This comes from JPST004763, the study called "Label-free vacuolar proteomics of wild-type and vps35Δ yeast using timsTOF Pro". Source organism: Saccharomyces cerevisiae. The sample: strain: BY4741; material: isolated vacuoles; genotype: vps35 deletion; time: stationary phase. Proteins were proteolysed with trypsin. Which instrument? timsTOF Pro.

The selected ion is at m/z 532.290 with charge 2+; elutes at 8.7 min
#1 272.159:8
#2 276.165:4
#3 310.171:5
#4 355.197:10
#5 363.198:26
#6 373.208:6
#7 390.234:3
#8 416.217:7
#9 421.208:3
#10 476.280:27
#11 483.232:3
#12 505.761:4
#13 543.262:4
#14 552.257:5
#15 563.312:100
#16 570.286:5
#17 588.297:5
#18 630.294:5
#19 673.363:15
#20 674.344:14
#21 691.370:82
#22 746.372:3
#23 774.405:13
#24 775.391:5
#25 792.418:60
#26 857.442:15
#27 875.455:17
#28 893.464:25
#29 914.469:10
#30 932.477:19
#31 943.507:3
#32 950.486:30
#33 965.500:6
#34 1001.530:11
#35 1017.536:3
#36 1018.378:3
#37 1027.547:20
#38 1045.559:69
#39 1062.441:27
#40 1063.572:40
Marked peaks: b3 272.16; y2 276.17; b4-H2O 355.20; y3 363.20; b4 373.21; y4 476.28; y5 563.31; b6-H2O 570.29; b6 588.30; y6-H2O 673.36; y6-NH3 674.34; y6 691.37; y7-H2O 774.41; y7-NH3 775.39; y7 792.42; y8-H2O 875.46; y8 893.46; y9-H2O 932.48; y9 950.49; prec 1063.57
Rank 1: LGTTQSISTR, probability 99%
Mods: none; Formula: C43H78N14O17; Theoretical neutral mass: 1062.5669 Da; Matched intensity: 71%; Bonds covered: 8 of 9; Organism: Saccharomyces cerevisiae; Observed mass: 1062.565 Da; Order taken from the database: T9-R10